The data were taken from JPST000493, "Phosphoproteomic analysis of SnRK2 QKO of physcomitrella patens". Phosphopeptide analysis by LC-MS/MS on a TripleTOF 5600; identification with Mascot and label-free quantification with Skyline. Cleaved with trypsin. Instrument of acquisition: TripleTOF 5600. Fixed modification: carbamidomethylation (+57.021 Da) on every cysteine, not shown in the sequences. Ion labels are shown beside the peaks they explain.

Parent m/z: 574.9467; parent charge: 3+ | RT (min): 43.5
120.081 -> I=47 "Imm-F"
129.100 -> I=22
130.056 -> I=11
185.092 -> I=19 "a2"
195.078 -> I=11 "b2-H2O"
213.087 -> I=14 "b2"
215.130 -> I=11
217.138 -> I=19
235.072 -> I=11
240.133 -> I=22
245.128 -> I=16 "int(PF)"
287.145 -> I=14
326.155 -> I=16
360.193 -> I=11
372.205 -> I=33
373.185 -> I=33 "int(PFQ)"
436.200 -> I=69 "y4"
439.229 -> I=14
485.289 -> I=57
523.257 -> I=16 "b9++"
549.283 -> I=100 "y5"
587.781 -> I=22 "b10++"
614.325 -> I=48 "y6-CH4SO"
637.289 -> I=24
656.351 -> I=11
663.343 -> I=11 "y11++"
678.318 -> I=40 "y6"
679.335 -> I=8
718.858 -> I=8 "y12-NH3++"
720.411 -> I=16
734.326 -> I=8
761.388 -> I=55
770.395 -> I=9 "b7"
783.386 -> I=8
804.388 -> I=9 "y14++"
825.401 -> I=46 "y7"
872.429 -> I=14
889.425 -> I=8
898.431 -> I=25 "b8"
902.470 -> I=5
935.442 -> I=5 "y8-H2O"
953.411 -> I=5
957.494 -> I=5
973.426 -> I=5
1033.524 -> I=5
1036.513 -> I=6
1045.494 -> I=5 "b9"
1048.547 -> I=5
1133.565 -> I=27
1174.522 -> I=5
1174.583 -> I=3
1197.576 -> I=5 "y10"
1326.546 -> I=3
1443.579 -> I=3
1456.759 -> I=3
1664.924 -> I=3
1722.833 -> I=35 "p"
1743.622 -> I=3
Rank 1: DPGQKPFQFELGM[Oxidation]GR (prob. 99%)
Elemental formula: C76H115N21O23S; Calculated monoisotopic mass: 1721.8195 Da; Cleavages seen: 9 of 14; Order taken from the database: G3-Q4, P6-F7, G12-R15